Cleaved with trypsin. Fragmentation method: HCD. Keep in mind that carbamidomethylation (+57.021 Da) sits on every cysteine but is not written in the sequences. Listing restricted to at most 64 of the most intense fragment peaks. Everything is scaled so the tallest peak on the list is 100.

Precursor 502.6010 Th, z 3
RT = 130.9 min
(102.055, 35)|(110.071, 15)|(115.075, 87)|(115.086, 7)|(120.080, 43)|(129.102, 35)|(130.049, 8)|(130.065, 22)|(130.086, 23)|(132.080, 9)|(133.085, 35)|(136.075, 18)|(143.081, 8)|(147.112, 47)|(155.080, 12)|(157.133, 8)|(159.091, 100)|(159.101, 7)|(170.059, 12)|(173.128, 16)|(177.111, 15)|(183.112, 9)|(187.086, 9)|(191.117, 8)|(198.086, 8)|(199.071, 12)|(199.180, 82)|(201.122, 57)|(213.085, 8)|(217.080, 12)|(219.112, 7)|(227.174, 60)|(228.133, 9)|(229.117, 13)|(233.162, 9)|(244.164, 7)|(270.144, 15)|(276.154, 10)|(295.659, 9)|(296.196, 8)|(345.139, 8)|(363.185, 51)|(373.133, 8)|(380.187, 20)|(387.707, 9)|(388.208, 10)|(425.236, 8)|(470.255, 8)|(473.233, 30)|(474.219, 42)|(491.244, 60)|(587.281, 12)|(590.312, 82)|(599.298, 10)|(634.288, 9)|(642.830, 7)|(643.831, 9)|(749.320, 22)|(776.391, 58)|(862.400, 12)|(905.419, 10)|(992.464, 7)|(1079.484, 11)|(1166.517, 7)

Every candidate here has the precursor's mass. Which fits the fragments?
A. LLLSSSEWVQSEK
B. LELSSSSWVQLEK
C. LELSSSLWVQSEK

Answer: A, LLLSSSEWVQSEK. Ion matches (b and y): 11 for A, 2 for B and 7 for C.

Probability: 90%
Peaks accounted for:
immonium W	159.091
a2	199.180
y5	590.312
y4	491.244
b2	227.174
y6	776.391
int. LS	201.122
y3	363.185
y1	147.112
y4-NH3	474.219
y1-H2O	129.102
immonium E	102.055
y4-H2O	473.233
y1-NH3	130.086
y2-NH3²⁺	130.065
y6-NH3²⁺	380.187
int. LS-CO	173.128
int. SE-H2O	199.071
int. SE	217.080
y9	1079.484
y2	276.154
int. LS-H2O	183.112
int. VQ	228.133
y5²⁺	295.659
int. QSE	345.139
y10	1166.517
y8	992.464